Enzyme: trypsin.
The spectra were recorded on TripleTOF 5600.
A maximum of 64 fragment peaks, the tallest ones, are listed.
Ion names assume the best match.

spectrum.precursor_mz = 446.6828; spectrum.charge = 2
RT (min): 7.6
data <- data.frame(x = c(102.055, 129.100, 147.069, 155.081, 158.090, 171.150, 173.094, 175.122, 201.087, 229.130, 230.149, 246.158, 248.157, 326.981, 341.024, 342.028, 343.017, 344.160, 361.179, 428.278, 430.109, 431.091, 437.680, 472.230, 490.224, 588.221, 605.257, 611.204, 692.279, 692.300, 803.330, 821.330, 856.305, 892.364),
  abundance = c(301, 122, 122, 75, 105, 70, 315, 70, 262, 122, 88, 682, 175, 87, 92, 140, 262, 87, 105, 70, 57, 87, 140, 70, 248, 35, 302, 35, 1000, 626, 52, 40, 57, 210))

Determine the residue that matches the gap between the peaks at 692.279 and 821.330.
The difference is 129.051, which corresponds to glutamate (E), residue mass 129.043.

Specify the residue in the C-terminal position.
It is arginine (R).

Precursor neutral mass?
891.351 Da = 2 × (m/z − 1.00728).

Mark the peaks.
692.279 is y6, 246.158 is y2, 173.094 is a2, 605.257 is y5, 102.055 is E immonium, 201.087 is b2, 490.224 is y4, 892.364 is precursor, 437.680 is precursor-H2O++, 229.130 is y2-NH3, 158.090 is y1-NH3, 361.179 is y3, 344.160 is y3-NH3, 175.122 is y1, 472.230 is y4-H2O, 803.330 is y7-H2O, 821.330 is y7, 588.221 is y5-NH3

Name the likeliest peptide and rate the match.
AESDEDAR
Certainty: 0.90